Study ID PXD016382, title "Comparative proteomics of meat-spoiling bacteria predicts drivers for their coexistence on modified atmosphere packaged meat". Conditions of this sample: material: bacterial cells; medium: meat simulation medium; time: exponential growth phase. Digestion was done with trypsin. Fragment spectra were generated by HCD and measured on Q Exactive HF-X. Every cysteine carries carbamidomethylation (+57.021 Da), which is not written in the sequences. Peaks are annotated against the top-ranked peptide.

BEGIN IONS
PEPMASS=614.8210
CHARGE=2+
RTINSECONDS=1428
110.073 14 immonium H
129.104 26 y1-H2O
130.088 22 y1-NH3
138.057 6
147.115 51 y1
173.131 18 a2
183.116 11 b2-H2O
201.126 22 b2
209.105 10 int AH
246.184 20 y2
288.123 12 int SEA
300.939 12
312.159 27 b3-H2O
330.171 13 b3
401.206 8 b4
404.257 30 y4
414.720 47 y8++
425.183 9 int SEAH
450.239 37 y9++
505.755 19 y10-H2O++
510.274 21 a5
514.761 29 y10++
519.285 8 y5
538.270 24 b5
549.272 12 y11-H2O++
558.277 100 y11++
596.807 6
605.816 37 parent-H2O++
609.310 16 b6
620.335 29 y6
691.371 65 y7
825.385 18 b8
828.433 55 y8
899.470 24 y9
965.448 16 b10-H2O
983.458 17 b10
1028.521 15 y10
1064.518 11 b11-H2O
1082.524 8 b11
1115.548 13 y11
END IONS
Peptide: ISEAHATN(deam)GTVK
Reliability: firm
Calculated mass: 1227.6095 Da | Error: +14.6 ppm | Bonds covered: 10 of 11 | Protein match: Alkaline shock response membrane anchor protein AmaP (CKN69_00110, A0A2R7ZWH2) | Location: 169-180 | Protein's organism: Carnobacterium divergens | Order not shown by the fragments: G9-T10